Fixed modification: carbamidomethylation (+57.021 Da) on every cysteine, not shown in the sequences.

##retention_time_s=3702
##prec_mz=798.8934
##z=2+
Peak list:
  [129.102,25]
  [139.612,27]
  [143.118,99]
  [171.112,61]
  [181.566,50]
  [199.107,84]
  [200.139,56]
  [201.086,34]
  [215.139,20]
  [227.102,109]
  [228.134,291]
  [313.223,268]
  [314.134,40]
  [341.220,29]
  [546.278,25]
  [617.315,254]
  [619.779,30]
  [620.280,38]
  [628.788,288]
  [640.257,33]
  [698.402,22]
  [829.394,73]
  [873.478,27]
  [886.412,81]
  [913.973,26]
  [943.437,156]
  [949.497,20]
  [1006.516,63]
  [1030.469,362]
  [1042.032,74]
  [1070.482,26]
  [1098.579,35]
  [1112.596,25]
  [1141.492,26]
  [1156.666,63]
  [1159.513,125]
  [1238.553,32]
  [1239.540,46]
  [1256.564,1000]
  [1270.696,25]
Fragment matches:
m/z 546.278: y(4)
m/z 617.315: y(5)
m/z 829.394: y(7)
m/z 886.412: y(8)
m/z 943.437: y(9)
m/z 1030.469: y(10)
m/z 1159.513: y(11)
m/z 1256.564: y(12)
m/z 628.788: y(12)++
m/z 171.112: b(2)
m/z 228.134: b(3)
m/z 341.220: b(4)
m/z 1141.492: y(11)-H2O
m/z 1238.553: y(12)-H2O
m/z 1239.540: y(12)-NH3
m/z 619.779: y(12)-H2O++
m/z 143.118: a(2)
m/z 200.139: a(3)
m/z 313.223: a(4)
m/z 199.107: internal PE-CO
m/z 227.102: internal PE
m/z 314.134: internal PES
m/z 620.280: y(12)-H2O++ 13C
Sequences that fit:
1. LGGIPESGGPDARQGW | secure, 99%
Monoisotopic mass: 1595.7692 Da | Mass error: +1.9 ppm | Matched intensity: 86% | Order not shown by the fragments: L1-G2, P10-D11, R13-W16

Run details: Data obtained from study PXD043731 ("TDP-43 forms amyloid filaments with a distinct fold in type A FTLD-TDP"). This sample is of Homo sapiens origin. The protease here was chymotrypsin. The spectra come from Orbitrap Eclipse, and fragmentation was by HCD.